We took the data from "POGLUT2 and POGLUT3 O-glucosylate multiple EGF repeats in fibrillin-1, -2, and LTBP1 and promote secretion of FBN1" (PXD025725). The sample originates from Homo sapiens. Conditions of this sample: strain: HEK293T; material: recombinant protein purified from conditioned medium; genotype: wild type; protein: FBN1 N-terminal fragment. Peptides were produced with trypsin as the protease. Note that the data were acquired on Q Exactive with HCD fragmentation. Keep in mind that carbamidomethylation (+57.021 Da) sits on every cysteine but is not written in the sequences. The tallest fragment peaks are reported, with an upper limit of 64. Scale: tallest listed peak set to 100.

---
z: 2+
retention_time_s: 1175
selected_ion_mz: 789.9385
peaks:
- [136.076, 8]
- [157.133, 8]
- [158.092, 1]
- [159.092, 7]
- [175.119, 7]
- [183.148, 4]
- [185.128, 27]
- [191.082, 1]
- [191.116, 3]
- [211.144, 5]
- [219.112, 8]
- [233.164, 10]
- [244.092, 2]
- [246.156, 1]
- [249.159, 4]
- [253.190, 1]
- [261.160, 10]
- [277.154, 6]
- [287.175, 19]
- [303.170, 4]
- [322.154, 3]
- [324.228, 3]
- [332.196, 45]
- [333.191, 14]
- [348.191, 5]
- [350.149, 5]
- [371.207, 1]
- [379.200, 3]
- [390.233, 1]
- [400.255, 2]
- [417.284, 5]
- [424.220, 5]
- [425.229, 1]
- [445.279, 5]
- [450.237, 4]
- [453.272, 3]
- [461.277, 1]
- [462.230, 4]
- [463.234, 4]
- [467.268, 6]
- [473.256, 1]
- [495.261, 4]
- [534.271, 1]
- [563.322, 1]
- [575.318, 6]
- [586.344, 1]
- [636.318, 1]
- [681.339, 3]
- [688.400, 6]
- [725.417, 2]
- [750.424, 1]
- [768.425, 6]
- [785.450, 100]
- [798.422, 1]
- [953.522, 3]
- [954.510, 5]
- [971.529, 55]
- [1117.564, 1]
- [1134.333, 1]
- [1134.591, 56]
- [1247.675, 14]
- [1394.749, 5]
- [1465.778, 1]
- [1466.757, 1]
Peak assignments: y1 at 175.119, y2 at 246.156, y3 at 333.191, y4 at 462.230, y5 at 575.318, y6 at 688.400, y7 at 785.450, y8 at 971.529, y9 at 1134.591, y10 at 1247.675, y11 at 1394.749, y12 at 1465.778, b2 at 185.128, b3 at 332.196, b4 at 445.279, y1-NH3 at 158.092, y7-NH3 at 768.425, y8-H2O at 953.522, y8-NH3 at 954.510, y9-NH3 at 1117.564, a2 at 157.133, a4 at 417.284, int(PL-CO) at 183.148, int(AF-CO) at 191.116, int(PL) at 211.144, int(AF) at 219.112, int(FL-CO) at 233.164, int(LY-CO) at 249.159, int(FL) at 261.160, int(LY) at 277.154, int(YW-CO) at 322.154, int(PLL) at 324.228, int(YW) at 350.149, int(FLY) at 424.220, int(PLLE) at 453.272, int(LYW) at 463.234, int(AFLY) at 495.261, immonium Y at 136.076, immonium W at 159.092
Possible identities:
- IAFLYWPLLESAR (confident, 99%)
Formula: C78H115N17O18; Calculated monoisotopic mass: 1577.8606 Da; Matched intensity: 87%; Cleavages seen: 12 of 12; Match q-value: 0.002; From protein: Calsyntenin-3 (CLSTN3, Q9BQT9); Location: 419-431; Taxon: Homo sapiens; Neutral mass: 1577.862 Da; Order not shown by the fragments: none